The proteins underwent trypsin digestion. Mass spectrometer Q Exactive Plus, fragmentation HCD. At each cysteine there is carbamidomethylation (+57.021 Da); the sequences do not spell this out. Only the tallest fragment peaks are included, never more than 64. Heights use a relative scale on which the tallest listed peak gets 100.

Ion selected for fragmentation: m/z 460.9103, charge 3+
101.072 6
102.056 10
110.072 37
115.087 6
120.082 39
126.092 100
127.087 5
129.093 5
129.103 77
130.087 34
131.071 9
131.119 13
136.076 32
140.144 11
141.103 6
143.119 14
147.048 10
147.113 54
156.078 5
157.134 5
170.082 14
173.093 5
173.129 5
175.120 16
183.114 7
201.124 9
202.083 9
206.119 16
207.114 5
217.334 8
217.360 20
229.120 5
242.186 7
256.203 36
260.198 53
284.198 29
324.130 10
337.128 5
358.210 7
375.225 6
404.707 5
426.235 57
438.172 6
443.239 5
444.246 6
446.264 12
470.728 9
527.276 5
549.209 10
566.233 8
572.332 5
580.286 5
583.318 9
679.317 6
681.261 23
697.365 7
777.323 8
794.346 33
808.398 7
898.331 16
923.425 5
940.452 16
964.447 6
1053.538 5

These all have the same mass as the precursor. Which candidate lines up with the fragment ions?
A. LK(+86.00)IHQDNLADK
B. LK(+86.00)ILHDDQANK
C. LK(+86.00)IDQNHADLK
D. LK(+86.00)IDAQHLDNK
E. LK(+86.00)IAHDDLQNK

Candidate C: LK(+86.00)IDQNHADLK. b and y ions with a match: 6 for A, 5 for B, 10 for C, 5 for D and 5 for E.

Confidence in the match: 0.99
Peak assignments: 101.072 [immonium Q]; 110.072 [immonium H]; 129.103 [y1-H2O]; 130.087 [y1-NH3]; 147.113 [y1]; 242.186 [y2-H2O]; 260.198 [y2]; 324.130 [int HAD]; 375.225 [y3]; 404.707 [y7-NH3++]; 438.172 [int NHAD]; 446.264 [y4]; 470.728 [y8++]; 527.276 [y9++]; 583.318 [y5]; 697.365 [y6]; 808.398 [y7-NH3]; 923.425 [y8-NH3]; 940.452 [y8]; 1053.538 [y9]